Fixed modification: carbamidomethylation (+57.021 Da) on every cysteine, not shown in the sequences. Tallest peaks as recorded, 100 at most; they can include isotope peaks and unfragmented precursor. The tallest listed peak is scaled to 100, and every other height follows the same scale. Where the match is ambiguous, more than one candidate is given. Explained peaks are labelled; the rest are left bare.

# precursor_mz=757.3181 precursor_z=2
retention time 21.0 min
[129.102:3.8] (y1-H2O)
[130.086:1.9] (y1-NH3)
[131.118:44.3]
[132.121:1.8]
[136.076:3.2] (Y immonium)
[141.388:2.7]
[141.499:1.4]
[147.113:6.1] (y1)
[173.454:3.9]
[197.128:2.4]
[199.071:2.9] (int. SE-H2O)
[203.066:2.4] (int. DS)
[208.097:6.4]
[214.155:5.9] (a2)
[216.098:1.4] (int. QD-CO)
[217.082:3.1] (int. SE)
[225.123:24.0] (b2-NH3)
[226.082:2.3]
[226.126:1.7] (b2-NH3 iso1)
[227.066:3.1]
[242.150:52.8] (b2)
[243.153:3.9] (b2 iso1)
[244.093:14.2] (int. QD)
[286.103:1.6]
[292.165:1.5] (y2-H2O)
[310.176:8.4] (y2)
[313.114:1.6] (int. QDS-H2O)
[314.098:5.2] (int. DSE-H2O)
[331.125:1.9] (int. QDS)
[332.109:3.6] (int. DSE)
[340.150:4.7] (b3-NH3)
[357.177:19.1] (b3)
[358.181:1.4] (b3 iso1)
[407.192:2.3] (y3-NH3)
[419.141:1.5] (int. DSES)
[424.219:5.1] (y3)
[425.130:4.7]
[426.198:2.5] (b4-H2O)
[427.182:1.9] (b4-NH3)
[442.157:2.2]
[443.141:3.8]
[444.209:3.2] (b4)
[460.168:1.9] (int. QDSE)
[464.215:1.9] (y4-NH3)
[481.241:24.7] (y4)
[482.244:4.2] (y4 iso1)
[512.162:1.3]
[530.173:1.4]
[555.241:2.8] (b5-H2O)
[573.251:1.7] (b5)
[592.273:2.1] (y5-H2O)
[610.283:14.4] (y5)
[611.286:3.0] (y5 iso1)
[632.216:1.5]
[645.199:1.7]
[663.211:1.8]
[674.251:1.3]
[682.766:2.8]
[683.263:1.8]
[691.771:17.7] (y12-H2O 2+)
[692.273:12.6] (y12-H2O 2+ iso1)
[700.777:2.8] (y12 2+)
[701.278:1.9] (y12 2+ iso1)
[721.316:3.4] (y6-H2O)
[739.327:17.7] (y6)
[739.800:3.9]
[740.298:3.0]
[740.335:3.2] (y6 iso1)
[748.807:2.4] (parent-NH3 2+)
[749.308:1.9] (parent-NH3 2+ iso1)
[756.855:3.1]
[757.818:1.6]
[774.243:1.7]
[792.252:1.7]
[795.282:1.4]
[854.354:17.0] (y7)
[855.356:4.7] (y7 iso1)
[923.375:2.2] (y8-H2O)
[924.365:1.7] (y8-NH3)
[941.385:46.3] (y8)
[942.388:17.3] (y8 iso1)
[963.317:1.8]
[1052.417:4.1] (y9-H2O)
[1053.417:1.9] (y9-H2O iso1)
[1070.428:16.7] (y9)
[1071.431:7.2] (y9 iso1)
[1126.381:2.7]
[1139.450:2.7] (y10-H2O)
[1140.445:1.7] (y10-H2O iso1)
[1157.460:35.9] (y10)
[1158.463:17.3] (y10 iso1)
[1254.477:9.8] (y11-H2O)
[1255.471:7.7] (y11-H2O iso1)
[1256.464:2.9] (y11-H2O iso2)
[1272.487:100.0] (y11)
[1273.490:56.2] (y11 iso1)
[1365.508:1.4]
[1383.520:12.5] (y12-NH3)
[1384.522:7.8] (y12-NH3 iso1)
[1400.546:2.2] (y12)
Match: LQDSESDEEGNYK
Match probability: 99%
Close rivals: nothing close
Formula: C61H92N16O29; Theoretical neutral mass: 1512.6216 Da; Share of listed intensity explained: 85%; Cleavages seen: 12 of 12; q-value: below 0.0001; Taxon: Sulfurospirillum multivorans; Observed mass: 1512.622 Da; Order not shown by the fragments: none

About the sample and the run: The study covers Sulfurospirillum multivorans and Sulfurospirillum cavolei NBRC 109482. Sample details: material: cells; extract: crude extract, short SDS gel cleanup. Digestion: trypsin. Spectra were acquired by HCD fragmentation; the instrument was Orbitrap Fusion.